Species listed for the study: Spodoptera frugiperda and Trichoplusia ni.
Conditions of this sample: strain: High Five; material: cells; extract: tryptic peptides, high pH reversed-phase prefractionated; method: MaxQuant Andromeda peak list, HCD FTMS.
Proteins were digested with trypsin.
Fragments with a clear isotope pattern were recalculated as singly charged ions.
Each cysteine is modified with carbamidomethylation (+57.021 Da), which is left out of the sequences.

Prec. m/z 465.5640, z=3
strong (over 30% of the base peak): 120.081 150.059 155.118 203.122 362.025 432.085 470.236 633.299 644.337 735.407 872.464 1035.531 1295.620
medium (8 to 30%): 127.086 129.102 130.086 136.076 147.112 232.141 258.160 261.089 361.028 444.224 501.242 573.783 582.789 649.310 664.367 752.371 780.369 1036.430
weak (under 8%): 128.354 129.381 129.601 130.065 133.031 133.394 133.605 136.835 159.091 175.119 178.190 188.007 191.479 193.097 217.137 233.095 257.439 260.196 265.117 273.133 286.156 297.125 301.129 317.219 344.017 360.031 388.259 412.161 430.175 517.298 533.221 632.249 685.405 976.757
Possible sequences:
- VMEYHAFEAGLK (high, 99%)
Molecular formula: C64H95N15O18S
Error: +0.1 ppm
Bond coverage: 11 of 11
From protein: PiRNA biogenesis protein EXD1-like (LOC113508448, A0A7E5X4H2)
Precursor neutral mass: 1393.670 Da
Marked peaks:
120.081  Imm-F
129.102  y1-H2O
130.086  y1-NH3
136.076  Imm-Y
147.112  y1
203.122  a2
233.095  ME-CO internal
260.196  y2
261.089  ME internal
273.133  YH-CO internal
301.129  YH internal
317.219  y3
388.259  y4
412.161  EYH-H2O internal
430.175  EYH internal
517.298  y5
573.783  y10-H2O(2+)
582.789  y10(2+)
664.367  y6
735.407  y7
872.464  y8
1035.531  y9
1295.620  y11